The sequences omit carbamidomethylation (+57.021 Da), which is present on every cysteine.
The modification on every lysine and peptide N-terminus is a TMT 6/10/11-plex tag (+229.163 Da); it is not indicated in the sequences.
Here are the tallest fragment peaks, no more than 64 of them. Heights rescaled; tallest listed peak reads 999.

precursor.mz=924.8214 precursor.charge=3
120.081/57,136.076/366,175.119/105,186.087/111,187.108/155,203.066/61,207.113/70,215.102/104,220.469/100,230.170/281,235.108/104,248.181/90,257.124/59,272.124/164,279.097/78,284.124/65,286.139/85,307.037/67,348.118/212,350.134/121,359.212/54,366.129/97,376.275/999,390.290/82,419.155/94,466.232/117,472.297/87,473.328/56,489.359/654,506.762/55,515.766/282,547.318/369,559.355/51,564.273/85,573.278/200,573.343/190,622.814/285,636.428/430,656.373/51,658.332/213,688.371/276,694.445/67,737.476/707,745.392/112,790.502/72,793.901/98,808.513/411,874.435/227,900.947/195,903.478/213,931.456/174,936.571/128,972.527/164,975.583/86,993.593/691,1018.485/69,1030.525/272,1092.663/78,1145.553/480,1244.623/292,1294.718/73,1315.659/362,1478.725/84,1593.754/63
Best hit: ELTN[Deamidated]GEGVDVAYDSVGQATFLK, probability 99%
Mods: deamidation on N4
Formula: C117[13C]8H196N26[15N]2O42
Share of listed intensity explained: 74%
Bond coverage: 21 of 21
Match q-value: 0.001
Neutral mass: 2771.442 Da
Order not shown by the fragments: none
Explained peaks: 376.275 [y1]; 489.359 [y2]; 636.428 [y3]; 737.476 [y4]; 808.513 [y5]; 936.571 [y6]; 993.593 [y7]; 1092.663 [y8]; 1294.718 [y10]; 359.212 [b1]; 472.297 [b2]; 573.343 [b3]; 688.371 [b4]; 745.392 [b5]; 874.435 [b6]; 931.456 [b7]; 1030.525 [b8]; 1145.553 [b9]; 1244.623 [b10]; 1315.659 [b11]; 1478.725 [b12]; 1593.754 [b13]; 790.502 [y5-H2O]; 975.583 [y7-H2O]; 186.087 [int. GQ]; 187.108 [int. SV]; 203.066 [int. DS]; 207.113 [int. AY-CO]; 215.102 [int. VD]; 235.108 [int. AY]; 257.124 [int. GQA]; 272.124 [int. GVD]; 279.097 [int. YD]; 286.139 [int. EGV]; 348.118 [int. YDS-H2O]; 350.134 [int. AYD]; 366.129 [int. YDS]; 120.081 [F immonium]; 136.076 [Y immonium]; 230.170 [whole tag]

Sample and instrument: This sample is of Oceanidesulfovibrio marinus origin. Sample details: run type: fraction series; strain: CS1; material: cells. Protein cleavage by trypsin. The mass spectrometer used was Q Exactive Plus, with HCD as the fragmentation method.